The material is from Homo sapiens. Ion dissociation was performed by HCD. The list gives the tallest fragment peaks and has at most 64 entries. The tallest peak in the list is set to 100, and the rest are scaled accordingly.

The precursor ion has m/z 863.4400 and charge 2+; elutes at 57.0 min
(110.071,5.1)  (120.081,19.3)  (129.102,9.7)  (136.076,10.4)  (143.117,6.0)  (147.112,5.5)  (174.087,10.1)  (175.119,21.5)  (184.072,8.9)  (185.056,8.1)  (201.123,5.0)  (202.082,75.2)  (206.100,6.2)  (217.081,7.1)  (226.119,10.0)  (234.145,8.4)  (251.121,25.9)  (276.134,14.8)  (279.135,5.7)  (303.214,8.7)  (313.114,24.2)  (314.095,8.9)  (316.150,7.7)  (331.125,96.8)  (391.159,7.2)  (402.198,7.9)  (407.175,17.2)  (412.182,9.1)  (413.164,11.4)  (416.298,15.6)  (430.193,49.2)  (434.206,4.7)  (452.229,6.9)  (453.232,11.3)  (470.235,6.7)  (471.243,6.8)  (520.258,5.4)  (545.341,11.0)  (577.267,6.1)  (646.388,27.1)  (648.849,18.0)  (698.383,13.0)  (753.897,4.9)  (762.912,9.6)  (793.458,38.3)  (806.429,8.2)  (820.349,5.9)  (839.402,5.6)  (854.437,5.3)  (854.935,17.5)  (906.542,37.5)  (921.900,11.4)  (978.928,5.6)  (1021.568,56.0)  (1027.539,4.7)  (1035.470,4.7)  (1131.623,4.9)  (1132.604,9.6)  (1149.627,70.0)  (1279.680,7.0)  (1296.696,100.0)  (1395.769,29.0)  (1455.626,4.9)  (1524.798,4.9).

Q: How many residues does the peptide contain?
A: Length: 14 residues.

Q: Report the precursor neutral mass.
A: With 1.00728 as the proton mass, (m/z − 1.00728) × 2 = 1724.865 Da.

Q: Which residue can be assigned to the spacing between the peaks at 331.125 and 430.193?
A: The spacing of 99.068 matches valine (V), whose residue mass is 99.068.

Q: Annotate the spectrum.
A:
* 175.12 = y1+ +R
* 303.21 = y2+ +K
* 416.30 = y3+ +L
* 545.34 = y4+ +E
* 646.39 = y5+ +T
* 793.46 = y6+ +F
* 906.54 = y7+ +L
* 1021.57 = y8+ +D
* 1149.63 = y9+ +Q
* 1296.70 = y10+ +F
* 648.85 = y10++
* 1395.77 = y11+ +V
* 698.38 = y11++
* 1524.80 = y12+ +E
* 762.91 = y12++
* 806.43 = y13++ +S
* 202.08 = b2+ +NS
* 331.13 = b3+ +E
* 430.19 = b4+ +V
* 577.27 = b5+ +F
* 820.35 = b7+ +QD
* 1131.62 = y9-H2O+
* 1132.60 = y9-NH3+
* 1279.68 = y10-NH3+
* 753.90 = y12-H2O++
* 184.07 = b2-H2O+
* 185.06 = b2-NH3+
* 313.11 = b3-H2O+
* 314.10 = b3-NH3+
* 412.18 = b4-H2O+
* 413.16 = b4-NH3+
* 174.09 = a2+
* 402.20 = a4+
* 854.44 = precursor-H2O++
* 854.94 = precursor-NH3++
* 217.08 = internal SE
* 276.13 = internal FQ
* 316.15 = internal SEV
* 391.16 = internal FQD
* 120.08 = immonium F

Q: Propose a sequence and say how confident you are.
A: NSEVFQDLFTELKR
Confidence in the match: near certain
Other contenders: none

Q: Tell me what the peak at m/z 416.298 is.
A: The peak at m/z 416.298 comes from y3+, that is, the last 3 residues (LKR), charge 1+.